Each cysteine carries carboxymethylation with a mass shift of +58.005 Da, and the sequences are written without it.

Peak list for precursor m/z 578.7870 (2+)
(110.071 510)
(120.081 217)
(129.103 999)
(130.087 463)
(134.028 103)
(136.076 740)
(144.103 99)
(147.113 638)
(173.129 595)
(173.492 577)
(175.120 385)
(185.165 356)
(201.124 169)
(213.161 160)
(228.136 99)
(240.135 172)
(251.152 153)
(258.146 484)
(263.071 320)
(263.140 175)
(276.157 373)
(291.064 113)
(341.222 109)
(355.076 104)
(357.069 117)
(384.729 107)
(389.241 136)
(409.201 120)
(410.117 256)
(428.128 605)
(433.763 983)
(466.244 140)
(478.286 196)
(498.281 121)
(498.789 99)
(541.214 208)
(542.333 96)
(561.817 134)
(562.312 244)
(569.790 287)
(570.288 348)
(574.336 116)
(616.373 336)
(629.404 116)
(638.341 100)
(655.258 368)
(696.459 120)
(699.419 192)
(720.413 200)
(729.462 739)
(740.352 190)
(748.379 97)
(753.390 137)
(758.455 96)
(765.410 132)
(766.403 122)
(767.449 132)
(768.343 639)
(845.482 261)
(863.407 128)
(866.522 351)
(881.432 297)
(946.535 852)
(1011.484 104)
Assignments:
ion	m/z
H immonium	110.071
y1-H2O	129.103
y1-NH3	130.087
a1	134.028
y1	147.113
int. LN	228.136
int. HL	251.152
y2-H2O	258.146
a2	263.071
y2	276.157
b2	291.064
int. LNL	341.222
y3	389.241
b3-H2O	410.117
b3	428.128
y7 2+	433.763
int. HLNL	478.286
y8 2+	498.281
b4	541.214
p-H2O 2+	569.790
p-NH3 2+	570.288
y5	616.373
b5	655.258
y6	729.462
a6	740.352
b6	768.343
b7-H2O	863.407
y7	866.522
b7	881.432
Plausible peptides:
1. CEHLNLLEK | 99%
Elemental formula: C49H81N13O17S
Calculated monoisotopic mass: 1155.5594 Da
Cleavages seen: 8 of 8
Precursor neutral mass: 1155.559 Da
Cleavage: one end was not made by the enzyme
Residues the ladder does not order: none

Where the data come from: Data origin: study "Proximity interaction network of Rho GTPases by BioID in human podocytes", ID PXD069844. The sample material stems from Homo sapiens. Sample conditions: material: immortalized podocytes, streptavidin pulldown; treatment: BioID bait Rac1; genotype: wild type. Cleaved with trypsin. Acquisition was done on Orbitrap Fusion.